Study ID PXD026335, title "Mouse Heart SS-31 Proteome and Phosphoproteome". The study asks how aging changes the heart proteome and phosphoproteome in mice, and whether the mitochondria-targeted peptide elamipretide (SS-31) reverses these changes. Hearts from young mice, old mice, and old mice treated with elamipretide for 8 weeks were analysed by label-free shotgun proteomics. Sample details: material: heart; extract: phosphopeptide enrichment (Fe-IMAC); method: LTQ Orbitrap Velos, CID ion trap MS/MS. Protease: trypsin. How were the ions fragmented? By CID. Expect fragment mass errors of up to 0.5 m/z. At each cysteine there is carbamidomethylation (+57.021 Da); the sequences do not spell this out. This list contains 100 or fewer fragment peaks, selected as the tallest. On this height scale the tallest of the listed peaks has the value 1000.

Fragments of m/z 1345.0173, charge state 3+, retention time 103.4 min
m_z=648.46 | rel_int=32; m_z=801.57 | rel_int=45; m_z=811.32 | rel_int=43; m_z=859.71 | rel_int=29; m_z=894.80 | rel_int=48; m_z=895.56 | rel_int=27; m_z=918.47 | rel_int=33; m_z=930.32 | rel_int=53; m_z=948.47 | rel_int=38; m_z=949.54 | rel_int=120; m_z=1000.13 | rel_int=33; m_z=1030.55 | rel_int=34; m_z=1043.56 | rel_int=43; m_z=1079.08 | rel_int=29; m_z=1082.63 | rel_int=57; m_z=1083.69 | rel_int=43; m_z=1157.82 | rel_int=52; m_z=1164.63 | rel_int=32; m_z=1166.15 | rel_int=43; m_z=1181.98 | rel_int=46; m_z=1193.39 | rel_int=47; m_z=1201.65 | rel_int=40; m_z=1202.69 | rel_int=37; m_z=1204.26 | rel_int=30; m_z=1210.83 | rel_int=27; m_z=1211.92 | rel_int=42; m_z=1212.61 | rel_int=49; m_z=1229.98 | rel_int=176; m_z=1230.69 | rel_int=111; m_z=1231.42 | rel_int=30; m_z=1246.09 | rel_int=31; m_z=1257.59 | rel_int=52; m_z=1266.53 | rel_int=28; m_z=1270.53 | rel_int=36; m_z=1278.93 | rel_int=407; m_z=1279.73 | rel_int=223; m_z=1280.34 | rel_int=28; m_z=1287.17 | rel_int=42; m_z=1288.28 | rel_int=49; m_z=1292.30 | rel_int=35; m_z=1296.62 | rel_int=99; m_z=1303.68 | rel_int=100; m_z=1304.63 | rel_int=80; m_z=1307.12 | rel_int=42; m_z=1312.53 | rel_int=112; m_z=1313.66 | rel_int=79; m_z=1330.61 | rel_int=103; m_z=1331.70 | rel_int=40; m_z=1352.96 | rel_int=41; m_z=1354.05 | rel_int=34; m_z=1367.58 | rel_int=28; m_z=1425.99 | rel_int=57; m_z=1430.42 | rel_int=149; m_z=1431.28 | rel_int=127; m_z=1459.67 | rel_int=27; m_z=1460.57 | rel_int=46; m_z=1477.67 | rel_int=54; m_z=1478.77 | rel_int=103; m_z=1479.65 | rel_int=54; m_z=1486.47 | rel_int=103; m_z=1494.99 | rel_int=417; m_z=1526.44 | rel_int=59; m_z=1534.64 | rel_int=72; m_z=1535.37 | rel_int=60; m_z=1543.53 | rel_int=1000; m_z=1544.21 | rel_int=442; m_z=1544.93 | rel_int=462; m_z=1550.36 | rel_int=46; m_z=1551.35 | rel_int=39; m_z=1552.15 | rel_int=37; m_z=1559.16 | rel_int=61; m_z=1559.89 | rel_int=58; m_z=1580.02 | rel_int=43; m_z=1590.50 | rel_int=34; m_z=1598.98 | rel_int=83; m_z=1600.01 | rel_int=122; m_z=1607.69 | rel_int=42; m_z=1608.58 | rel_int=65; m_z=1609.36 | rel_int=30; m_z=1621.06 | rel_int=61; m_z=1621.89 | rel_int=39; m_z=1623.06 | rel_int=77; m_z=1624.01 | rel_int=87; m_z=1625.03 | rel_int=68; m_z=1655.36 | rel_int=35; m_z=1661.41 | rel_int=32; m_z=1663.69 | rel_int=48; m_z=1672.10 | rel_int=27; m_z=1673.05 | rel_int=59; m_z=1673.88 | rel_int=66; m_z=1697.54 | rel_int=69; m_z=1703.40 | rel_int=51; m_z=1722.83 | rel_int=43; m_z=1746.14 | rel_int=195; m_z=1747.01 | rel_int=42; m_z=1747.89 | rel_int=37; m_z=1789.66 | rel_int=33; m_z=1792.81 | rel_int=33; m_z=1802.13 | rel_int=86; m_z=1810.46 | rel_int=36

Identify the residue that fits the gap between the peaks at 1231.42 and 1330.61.
Observed difference: 99.19. Matching residue: valine (V). Residue mass: 99.07.

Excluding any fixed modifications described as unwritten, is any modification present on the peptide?
Yes. To report: phosphorylation on S23.

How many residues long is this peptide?
38 residues in total.

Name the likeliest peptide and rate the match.
#1 EATLQFEEPEGVFPGASSAAQVS(+79.97)PVTIKPLITLTAEPK, probability 98%

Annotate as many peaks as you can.
y10 (1082.63) | y11 (1210.83) | y15 (1621.06) | y19 2+ (1043.56) | y20 2+ (1079.08) | y22 2+ (1166.15) | y25 2+ (1278.93) | y28 2+ (1430.42) | y29 2+ (1494.99) | y30 2+ (1543.53) | y33 2+ (1746.14) | b8 (948.47) | b11 (1231.42) | b12 (1330.61) | b13 (1477.67) | y26-H3PO4 2+ (1303.68) | y31-H2O 2+ (1598.98) | b13-H2O (1459.67) | y25-H3PO4 2+ or y24 2+ (1229.98) | y10 iso1 (1083.69) | b12 iso1 (1331.70) | y15 iso1 (1621.89)

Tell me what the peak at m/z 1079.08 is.
The ion at m/z 1079.08 is y20 2+, corresponding to the last 20 residues (AAQVSPVTIKPLITLTAEPK), charge 2+.

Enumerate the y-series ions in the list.
y10, y11, y15, y19, y20, y22, y25, y28, y29, y30 and y33.

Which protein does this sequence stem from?
Titin (Ttn, A2ASS6), residues 3848 to 3885.

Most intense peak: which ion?
That peak, m/z 1543.53, is y30 2+: the last 30 residues (PEGVFPGASSAAQVSPVTIKPLITLTAEPK), charge 2+.